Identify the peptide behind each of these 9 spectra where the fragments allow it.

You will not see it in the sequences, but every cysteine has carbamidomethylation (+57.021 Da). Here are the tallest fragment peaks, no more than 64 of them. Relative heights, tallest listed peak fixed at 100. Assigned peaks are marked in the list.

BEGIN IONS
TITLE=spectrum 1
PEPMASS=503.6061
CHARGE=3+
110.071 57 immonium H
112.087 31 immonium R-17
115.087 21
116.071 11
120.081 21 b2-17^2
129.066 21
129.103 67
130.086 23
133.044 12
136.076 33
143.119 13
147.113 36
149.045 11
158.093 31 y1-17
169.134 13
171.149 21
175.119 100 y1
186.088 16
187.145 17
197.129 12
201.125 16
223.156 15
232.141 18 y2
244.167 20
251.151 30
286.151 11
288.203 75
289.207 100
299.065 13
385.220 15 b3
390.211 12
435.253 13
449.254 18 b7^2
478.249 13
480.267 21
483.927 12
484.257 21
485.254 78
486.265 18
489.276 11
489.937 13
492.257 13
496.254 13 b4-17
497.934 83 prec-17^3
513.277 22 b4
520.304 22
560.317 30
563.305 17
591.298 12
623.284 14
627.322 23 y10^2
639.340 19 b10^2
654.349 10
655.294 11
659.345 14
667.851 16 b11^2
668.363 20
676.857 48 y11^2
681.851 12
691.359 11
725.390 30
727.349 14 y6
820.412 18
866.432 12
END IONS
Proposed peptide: RVEQIRDH(ox)INGR - favoured, 70%
Precursor neutral mass: 1507.796 Da

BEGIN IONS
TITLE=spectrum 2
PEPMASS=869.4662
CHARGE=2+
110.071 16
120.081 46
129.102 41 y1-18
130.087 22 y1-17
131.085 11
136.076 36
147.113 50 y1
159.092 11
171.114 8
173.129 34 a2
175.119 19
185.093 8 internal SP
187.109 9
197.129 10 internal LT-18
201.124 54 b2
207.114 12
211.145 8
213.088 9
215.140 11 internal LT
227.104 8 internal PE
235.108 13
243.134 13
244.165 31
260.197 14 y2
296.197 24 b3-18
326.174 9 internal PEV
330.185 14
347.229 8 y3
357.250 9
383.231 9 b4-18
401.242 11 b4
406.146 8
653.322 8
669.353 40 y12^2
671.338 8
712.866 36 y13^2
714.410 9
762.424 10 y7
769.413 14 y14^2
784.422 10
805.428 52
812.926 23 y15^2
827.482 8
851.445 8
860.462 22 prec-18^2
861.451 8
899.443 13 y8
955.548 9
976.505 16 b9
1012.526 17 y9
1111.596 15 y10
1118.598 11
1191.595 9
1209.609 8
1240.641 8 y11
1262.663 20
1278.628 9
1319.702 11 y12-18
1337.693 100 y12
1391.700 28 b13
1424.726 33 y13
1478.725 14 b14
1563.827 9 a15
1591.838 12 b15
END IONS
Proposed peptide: LSLSPEVLDLTSNSLK plus a sodium ion in place of a proton (+21.982 Da), site not determined - probable, 90%
Precursor neutral mass: 1736.918 Da

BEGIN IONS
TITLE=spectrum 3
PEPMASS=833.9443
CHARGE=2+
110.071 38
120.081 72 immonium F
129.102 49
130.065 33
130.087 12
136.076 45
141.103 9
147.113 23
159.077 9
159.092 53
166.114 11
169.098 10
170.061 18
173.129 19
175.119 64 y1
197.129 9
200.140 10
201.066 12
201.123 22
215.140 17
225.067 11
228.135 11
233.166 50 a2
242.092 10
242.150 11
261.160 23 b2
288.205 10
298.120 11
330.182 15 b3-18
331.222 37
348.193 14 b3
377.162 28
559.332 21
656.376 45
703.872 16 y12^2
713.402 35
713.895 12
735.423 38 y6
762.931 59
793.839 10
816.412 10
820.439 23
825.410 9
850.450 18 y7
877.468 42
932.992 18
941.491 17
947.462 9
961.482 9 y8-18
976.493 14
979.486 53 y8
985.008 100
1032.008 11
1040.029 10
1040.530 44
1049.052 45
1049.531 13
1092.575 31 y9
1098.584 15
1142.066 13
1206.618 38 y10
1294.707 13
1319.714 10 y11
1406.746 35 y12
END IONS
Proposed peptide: FISLNIEDGKLM(diox)VR - probable, 85%
Intensity explained: 30%; Precursor neutral mass: 1665.874 Da

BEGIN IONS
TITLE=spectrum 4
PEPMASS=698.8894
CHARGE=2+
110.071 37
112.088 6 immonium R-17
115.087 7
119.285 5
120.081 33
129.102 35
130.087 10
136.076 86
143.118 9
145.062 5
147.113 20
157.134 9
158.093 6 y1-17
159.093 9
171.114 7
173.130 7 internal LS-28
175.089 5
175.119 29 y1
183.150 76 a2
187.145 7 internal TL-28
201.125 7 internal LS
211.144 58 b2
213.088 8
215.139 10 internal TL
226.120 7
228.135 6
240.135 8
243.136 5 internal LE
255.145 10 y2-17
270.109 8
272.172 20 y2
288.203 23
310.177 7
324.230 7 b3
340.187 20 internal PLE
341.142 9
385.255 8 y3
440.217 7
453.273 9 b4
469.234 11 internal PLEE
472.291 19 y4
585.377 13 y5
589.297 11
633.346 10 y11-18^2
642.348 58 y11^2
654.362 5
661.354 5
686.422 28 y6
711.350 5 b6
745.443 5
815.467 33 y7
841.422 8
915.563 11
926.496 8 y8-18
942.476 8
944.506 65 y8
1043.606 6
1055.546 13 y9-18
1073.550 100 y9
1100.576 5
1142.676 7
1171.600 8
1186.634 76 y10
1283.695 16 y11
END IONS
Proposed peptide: LPLEEETLSLPR - secure, 99%
Intensity explained: 63%; Precursor neutral mass: 1395.764 Da; Cleavage: one end was not made by the enzyme

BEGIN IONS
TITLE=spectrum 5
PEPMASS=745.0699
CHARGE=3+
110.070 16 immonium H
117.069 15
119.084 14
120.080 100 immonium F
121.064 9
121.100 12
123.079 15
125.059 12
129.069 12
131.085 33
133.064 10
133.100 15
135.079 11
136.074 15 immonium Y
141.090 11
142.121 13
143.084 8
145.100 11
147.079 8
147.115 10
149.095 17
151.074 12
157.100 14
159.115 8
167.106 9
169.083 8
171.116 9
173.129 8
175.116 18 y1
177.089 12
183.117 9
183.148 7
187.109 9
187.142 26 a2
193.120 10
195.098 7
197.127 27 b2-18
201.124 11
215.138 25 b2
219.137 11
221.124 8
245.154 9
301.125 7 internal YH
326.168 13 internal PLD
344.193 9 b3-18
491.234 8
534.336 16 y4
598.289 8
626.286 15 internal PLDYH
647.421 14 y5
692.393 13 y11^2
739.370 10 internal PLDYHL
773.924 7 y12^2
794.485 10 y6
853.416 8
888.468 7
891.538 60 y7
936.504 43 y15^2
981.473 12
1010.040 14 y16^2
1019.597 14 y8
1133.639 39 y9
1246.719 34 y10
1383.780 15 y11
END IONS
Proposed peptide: LTFPLDYHLNQPFIFVLR - probable, 90%
Intensity explained: 56%; Precursor neutral mass: 2232.188 Da; Cleavage: one end was not made by the enzyme

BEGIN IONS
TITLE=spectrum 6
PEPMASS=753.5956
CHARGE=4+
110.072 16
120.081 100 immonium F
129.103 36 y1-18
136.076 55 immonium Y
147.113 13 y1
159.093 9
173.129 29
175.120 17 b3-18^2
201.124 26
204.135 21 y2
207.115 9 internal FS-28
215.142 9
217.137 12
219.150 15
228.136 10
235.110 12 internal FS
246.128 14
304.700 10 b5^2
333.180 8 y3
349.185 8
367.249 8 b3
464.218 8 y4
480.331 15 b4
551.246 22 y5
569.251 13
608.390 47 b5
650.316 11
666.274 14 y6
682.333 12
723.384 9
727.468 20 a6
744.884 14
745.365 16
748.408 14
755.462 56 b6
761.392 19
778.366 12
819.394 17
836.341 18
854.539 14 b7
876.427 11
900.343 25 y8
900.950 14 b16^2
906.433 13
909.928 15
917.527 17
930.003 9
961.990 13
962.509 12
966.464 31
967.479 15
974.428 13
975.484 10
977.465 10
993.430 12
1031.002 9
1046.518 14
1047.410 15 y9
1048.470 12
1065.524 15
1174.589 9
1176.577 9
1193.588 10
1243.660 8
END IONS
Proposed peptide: RPIIQFVESGDDKNSNYFSM(ox)DSMEGK as its M+1 isotope - secure, 98%
Intensity explained: 49%; Precursor neutral mass: 3010.353 Da (M+1 peak)

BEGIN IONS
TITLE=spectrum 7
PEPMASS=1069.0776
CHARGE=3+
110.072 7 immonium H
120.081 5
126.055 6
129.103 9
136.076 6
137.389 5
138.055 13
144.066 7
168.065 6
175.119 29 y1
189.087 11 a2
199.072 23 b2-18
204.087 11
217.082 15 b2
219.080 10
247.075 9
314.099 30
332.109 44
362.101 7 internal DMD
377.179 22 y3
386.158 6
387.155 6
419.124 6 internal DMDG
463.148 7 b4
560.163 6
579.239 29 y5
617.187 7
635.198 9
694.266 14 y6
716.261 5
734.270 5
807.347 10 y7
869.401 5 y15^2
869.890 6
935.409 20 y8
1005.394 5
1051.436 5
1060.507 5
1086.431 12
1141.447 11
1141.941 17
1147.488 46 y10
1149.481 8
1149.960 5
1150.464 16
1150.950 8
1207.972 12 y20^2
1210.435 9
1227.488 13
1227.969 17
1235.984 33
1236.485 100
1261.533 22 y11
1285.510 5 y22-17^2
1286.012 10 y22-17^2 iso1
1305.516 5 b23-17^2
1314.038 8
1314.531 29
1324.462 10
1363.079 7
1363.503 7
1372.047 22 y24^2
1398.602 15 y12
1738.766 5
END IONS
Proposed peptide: TDMDGVGDQCDNCPLEHNPDQLDSDSDR - favoured, 80%
Precursor neutral mass: 3204.211 Da

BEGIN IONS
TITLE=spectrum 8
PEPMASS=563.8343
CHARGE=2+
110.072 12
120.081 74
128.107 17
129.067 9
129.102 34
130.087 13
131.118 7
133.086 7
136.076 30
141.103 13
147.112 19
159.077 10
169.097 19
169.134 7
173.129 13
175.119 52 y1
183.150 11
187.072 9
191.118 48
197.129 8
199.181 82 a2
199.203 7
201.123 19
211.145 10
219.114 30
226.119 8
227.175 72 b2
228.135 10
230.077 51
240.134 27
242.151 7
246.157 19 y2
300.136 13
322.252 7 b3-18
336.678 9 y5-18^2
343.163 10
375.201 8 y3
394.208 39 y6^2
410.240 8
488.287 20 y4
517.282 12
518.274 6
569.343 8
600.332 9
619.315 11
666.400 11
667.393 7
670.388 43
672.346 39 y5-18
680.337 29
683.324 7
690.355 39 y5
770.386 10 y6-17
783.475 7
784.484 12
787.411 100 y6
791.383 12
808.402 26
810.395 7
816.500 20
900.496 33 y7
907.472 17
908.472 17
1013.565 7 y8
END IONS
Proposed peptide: LLLPW(ox)LEAR - favoured, 75%
Precursor neutral mass: 1125.654 Da

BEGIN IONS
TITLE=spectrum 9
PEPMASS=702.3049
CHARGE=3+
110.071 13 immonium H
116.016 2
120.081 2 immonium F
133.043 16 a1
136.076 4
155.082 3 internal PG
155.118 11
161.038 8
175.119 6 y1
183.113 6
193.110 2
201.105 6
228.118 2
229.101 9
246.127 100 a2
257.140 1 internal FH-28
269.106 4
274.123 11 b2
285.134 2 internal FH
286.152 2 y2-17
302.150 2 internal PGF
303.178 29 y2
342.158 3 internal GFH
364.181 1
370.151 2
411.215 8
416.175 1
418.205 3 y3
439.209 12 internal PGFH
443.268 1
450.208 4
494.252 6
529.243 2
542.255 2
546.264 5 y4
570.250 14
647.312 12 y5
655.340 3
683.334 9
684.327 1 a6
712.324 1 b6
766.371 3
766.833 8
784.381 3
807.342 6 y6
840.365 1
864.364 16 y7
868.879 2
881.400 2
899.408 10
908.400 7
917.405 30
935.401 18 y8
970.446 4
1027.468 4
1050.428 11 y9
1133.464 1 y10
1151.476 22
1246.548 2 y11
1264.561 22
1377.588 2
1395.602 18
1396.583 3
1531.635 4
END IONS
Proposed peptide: CLPGFHM(ox)LT(-h2o)DAGCTQDQR - uncertain, 55% or CLP(ox)GFHMLT(-h2o)DAGCTQDQR - outside chance, 20%
Precursor neutral mass: 2103.893 Da

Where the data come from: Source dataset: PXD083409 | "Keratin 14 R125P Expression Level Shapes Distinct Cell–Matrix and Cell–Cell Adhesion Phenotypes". Organism of origin: Homo sapiens. The study asks how the expression level of the dominant keratin 14 R125P mutation, which causes epidermolysis bullosa simplex, reshapes the adhesome and matrisome. Integrin adhesion complexes were isolated from isogenic human keratinocyte lines expressing defined ratios of wild-type and mutant K14 and quantified by label-free spectral-count proteomics. Cleavage enzyme: trypsin. The spectra were recorded on Q Exactive HF.